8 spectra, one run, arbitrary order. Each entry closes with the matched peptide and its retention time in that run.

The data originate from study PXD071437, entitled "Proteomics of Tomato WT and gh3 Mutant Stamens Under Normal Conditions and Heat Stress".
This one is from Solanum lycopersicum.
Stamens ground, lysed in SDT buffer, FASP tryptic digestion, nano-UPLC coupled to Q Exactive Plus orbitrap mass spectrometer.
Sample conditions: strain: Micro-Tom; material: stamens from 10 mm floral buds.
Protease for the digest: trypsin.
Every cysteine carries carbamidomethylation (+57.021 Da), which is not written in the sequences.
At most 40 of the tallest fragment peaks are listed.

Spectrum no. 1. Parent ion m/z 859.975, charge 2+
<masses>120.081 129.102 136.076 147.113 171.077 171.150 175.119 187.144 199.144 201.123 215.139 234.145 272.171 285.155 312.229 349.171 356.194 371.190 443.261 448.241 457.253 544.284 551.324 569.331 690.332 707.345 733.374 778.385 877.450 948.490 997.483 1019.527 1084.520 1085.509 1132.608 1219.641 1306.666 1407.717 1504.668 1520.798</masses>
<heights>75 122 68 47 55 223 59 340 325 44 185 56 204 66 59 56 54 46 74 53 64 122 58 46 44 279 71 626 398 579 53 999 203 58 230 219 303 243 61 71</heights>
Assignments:
175.119 → y1
272.171 → y2
457.253 → y4
544.284 → y5
707.345 → y6
778.385 → y7
877.450 → y8
948.490 → y9
1019.527 → y10
1132.608 → y11
1219.641 → y12
1306.666 → y13
1407.717 → y14
1520.798 → y15
199.144 → b2
312.229 → b3
569.331 → b6-H2O
171.150 → a2
201.123 → internal SI
136.076 → Imm-Y
Leading candidate: VVLTSSIAAVAYSGQPR
Assignment confidence: firm, 99%
Likely interfering peptide: TLSDAFSTYGEVVDSK [z=2] - y1 147.113, b2 215.139, y2 234.145, y3 349.171, y4 448.241, y7 733.374, y9 997.483, y10 1084.520
RT: 70.9 min

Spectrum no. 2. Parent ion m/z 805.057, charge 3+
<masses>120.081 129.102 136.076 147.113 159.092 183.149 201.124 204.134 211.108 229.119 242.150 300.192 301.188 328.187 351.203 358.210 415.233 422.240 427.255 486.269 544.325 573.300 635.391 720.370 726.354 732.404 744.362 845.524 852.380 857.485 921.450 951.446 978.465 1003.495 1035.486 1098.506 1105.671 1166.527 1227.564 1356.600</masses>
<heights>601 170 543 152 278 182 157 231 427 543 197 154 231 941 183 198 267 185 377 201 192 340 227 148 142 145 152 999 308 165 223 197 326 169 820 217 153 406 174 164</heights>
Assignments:
147.113 → y1
204.134 → y2
301.188 → y3
358.210 → y4
415.233 → y5
486.269 → y6
573.300 → y7
720.370 → y8
921.450 → y11
978.465 → y12
1035.486 → y13
1166.527 → y14
129.102 → y1-H2O
744.362 → b7-H2O
120.081 → Imm-F
Leading candidate: ESMTLTVLQMLMGGGGSFSAGGPGK
Assignment confidence: firm, 99%
RT: 113.6 min

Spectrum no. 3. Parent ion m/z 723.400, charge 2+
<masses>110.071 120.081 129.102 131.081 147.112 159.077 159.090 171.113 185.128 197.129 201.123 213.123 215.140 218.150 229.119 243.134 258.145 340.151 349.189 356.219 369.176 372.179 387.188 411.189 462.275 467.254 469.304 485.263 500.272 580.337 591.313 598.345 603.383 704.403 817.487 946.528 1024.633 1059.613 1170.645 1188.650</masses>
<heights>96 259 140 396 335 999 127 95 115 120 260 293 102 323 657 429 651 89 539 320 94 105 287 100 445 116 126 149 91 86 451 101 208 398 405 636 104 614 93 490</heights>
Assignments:
147.112 → y1
218.150 → y2
349.189 → y3
462.275 → y4
591.313 → y5
704.403 → y6
817.487 → y7
946.528 → y8
1059.613 → y9
1188.650 → y10
159.077 → b2
258.145 → b3
387.188 → b4
500.272 → b5
129.102 → y1-H2O
201.123 → y2-NH3
1170.645 → y10-H2O
369.176 → b4-H2O
131.081 → a2
171.113 → internal AV
215.140 → internal EL-CO
229.119 → internal VE
243.134 → internal EL
356.219 → internal LEL
372.179 → internal ELE
469.304 → internal LELL
485.263 → internal ELEL
Leading candidate: SAVELELLELMAK
Assignment confidence: firm, 99%
RT: 104.5 min

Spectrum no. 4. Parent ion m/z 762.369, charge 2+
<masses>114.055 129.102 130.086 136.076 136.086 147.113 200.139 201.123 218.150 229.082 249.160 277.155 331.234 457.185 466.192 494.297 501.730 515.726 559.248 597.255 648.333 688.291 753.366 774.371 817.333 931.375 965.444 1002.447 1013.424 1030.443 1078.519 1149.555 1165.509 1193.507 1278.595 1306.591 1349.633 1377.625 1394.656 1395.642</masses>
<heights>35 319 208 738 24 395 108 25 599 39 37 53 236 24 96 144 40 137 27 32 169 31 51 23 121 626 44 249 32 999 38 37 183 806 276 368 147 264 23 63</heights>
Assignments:
147.113 → y1
218.150 → y2
331.234 → y3
494.297 → y4
648.333 → y11++
114.055 → b1
229.082 → b2
559.248 → b5
688.291 → b6
817.333 → b7
931.375 → b8
466.192 → b8++
1030.443 → b9
515.726 → b9++
1193.507 → b10
597.255 → b10++
1306.591 → b11
1377.625 → b12
129.102 → y1-H2O
130.086 → y1-NH3
200.139 → y2-H2O
201.123 → y2-NH3
457.185 → b8-H2O++
1013.424 → b9-NH3
1002.447 → a9
1165.509 → a10
1278.595 → a11
1349.633 → a12
753.366 → precursor-H2O++
249.160 → internal YL-CO
277.155 → internal YL
136.076 → Imm-Y
Leading candidate: [Acetyl]-ADSSREENVYLAK
Assignment confidence: firm, 99%
RT: 43.9 min

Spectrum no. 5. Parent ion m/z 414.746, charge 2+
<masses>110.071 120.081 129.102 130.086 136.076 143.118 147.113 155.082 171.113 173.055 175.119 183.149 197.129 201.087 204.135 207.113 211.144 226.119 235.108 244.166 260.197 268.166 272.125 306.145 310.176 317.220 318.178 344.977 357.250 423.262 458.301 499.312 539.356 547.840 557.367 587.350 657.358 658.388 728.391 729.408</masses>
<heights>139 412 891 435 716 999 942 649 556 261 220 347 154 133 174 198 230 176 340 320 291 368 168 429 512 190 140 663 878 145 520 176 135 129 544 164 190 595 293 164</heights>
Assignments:
147.113 → y1
260.197 → y2
357.250 → y3
458.301 → y4
557.367 → y5
173.055 → b2
272.125 → b3
129.102 → y1-H2O
130.086 → y1-NH3
539.356 → y5-H2O
Leading candidate: DGVVTPIK
Assignment confidence: firm, 99%
RT: 40.6 min

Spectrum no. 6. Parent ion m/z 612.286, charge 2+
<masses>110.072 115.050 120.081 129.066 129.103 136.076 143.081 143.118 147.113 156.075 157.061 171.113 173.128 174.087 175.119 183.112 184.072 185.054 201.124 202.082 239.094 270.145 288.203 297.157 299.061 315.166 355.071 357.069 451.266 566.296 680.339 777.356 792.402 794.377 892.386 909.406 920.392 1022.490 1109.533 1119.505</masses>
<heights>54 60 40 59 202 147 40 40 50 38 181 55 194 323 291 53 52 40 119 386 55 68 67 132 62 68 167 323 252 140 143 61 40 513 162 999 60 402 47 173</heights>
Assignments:
175.119 → y1
288.203 → y2
451.266 → y3
566.296 → y4
680.339 → y5
794.377 → y6
909.406 → y7
1022.490 → y8
1109.533 → y9
202.082 → b2
315.166 → b3
777.356 → y6-NH3
892.386 → y7-NH3
184.072 → b2-H2O
185.054 → b2-NH3
297.157 → b3-H2O
174.087 → a2
173.128 → internal SL-CO
183.112 → internal SL-H2O
201.124 → internal SL
136.076 → Imm-Y
Leading candidate: NSLDNNDYLR
Assignment confidence: firm, 99%
RT: 44.9 min

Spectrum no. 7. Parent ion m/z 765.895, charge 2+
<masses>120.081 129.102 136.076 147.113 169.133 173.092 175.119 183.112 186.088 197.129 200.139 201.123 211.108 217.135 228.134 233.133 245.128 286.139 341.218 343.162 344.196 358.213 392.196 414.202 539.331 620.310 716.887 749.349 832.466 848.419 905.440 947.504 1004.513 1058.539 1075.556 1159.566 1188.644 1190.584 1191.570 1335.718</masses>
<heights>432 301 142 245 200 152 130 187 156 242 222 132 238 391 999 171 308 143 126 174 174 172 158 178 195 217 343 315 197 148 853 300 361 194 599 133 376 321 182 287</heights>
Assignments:
147.113 → y1
392.196 → y3
620.310 → y5
749.349 → y6
848.419 → y7
905.440 → y8
1004.513 → y9
1075.556 → y10
228.134 → b2
341.218 → b3
129.102 → y1-H2O
211.108 → b2-NH3
200.139 → a2
286.139 → internal DAV
343.162 → internal NLD
414.202 → internal NLDA
Leading candidate: LNLDAVGVELDNMK
Assignment confidence: firm, 99%
RT: 82.8 min

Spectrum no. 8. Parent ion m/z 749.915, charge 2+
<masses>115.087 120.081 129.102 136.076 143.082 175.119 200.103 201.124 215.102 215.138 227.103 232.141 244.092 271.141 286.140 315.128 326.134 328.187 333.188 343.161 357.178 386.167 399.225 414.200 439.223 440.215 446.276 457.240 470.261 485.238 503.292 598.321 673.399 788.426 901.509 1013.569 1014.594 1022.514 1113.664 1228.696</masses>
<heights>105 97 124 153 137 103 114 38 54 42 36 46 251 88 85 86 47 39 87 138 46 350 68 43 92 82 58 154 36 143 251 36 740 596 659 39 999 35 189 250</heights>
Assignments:
175.119 → y1
232.141 → y2
333.188 → y3
446.276 → y4
503.292 → y5
673.399 → y7
788.426 → y8
901.509 → y9
1014.594 → y10
1113.664 → y11
1228.696 → y12
143.082 → b2
271.141 → b3
386.167 → b4
485.238 → b5
598.321 → b6
115.087 → a2
457.240 → a5
200.103 → internal AQ
215.102 → internal DV
215.138 → internal LT
244.092 → internal QD
286.140 → internal IDG
315.128 → internal AQD
328.187 → internal DVL
343.161 → internal QDV
399.225 → internal LIDG
414.200 → internal AQDV
Leading candidate: AAQDVLIDGIGLTGR
Assignment confidence: firm, 99%
RT: 77.8 min